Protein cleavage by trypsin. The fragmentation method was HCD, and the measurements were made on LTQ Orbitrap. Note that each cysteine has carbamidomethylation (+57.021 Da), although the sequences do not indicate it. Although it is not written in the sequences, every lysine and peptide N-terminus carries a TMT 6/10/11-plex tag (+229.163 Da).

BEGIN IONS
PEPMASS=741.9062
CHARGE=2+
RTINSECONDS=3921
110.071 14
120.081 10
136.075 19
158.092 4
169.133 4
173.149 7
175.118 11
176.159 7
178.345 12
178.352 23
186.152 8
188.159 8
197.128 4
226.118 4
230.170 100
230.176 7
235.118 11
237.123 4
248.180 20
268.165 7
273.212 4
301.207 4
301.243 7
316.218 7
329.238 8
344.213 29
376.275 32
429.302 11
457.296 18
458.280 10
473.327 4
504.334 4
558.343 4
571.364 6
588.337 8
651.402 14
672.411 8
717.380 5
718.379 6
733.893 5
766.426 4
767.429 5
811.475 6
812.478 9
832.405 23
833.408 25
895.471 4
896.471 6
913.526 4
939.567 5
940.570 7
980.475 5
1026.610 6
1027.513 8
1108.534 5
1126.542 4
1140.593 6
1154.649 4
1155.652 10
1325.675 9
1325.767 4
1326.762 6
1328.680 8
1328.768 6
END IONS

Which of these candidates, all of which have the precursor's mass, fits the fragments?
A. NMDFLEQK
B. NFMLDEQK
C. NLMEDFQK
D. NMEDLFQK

C: NLMEDFQK. Matched b and y fragment ions: 3 for A, 3 for B, 10 for C and 5 for D.

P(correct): 99%
Peak labels: 120.081 [imm F] | 230.170 [whole tag] | 316.218 [a1] | 344.213 [b1] | 376.275 [y1] | 429.302 [a2] | 457.296 [b2] | 504.334 [y2] | 588.337 [b3] | 651.402 [y3] | 717.380 [b4] | 766.426 [y4] | 832.405 [b5] | 895.471 [y5]